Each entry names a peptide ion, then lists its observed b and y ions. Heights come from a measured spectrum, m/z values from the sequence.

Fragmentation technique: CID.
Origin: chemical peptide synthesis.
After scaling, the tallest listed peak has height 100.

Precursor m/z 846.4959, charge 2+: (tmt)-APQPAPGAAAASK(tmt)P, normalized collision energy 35
301.207=14.0(b1) 398.260=3.0(b2) 473.328=5.0(y2) 499.795=6.0(y9(2+)) 526.319=22.0(b3)
560.361=8.0(y3) 583.840=7.0(y11(2+)) 623.371=2.0(b4) 631.398=7.0(y4) 694.409=23.0(b5)
696.396=21.0(y13(2+)) 702.435=7.0(y5) 773.472=9.0(y6) 788.964=100.0(b13(2+)) 791.461=1.0(b6)
901.530=3.0(y8) 919.520=3.0(b8) 990.557=4.0(b9) 998.583=44.0(y9) 1061.594=4.0(b10)
1069.620=3.0(y10) 1132.631=6.0(b11) 1166.673=35.0(y11) 1219.663=4.0(b12) 1391.784=28.0(y13)

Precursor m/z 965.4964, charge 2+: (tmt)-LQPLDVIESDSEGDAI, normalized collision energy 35
343.254=10.3(b1) 375.187=1.5(y4) 471.313=52.9(b2) 504.230=5.9(y5) 591.262=17.6(y6)
681.450=23.5(b4) 706.289=7.3(y7) 793.321=29.4(y8) 796.477=16.2(b5) 895.545=55.9(b6)
922.364=45.6(y9) 1008.629=100.0(b7) 1035.448=22.1(y10) 1134.516=4.4(y11) 1137.672=79.4(b8)
1224.704=22.1(b9) 1249.543=8.8(y12) 1339.731=32.3(b10) 1426.763=10.3(b11) 1459.680=23.5(y14)
1555.805=19.1(b12) 1587.738=7.3(y15) 1612.827=4.4(b13) 1727.854=2.9(b14)

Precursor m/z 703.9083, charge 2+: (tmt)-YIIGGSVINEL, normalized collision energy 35
261.145=4.8(y2) 375.187=28.6(y3) 393.234=9.5(b1) 488.271=23.8(y4) 506.318=33.3(b2)
587.340=14.3(y5) 619.402=61.9(b3) 674.372=4.8(y6) 676.423=19.1(b4) 731.393=4.8(y7)
733.445=9.5(b5) 788.415=47.6(y8) 820.477=23.8(b6) 901.499=33.3(y9) 919.545=81.0(b7)
1014.583=9.5(y10) 1032.629=100.0(b8) 1146.672=23.8(b9)

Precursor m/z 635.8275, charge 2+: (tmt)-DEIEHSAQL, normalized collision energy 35
260.160=5.0(y2) 331.198=2.0(y3) 345.197=3.0(b1) 418.230=3.0(y4) 427.216=17.0(b5(2+))
470.732=32.0(b6(2+)) 474.240=4.0(b2) 506.251=30.0(b7(2+)) 555.289=10.0(y5) 570.280=100.0(b8(2+))
587.324=17.0(b3) 684.331=1.0(y6) 716.366=18.0(b4) 797.415=1.0(y7) 853.425=20.0(b5)
926.458=2.0(y8) 940.457=10.0(b6) 1011.494=17.0(b7)

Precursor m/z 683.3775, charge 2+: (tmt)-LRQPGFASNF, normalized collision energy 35
280.129=5.0(y2) 343.254=6.0(b1) 367.161=2.0(y3) 391.248=5.0(b5(2+)) 438.198=2.0(y4)
464.782=18.0(b6(2+)) 499.355=14.0(b2) 500.301=27.0(b7(2+)) 543.817=26.0(b8(2+)) 585.267=4.0(y5)
600.838=100.0(b9(2+)) 627.414=26.0(b3) 642.288=1.0(y6) 724.467=1.0(b4) 739.341=33.0(y7)
781.488=7.0(b5) 867.400=2.0(y8) 928.557=14.0(b6) 999.594=22.0(b7) 1023.501=14.0(y9)
1086.626=12.0(b8) 1200.669=2.0(b9)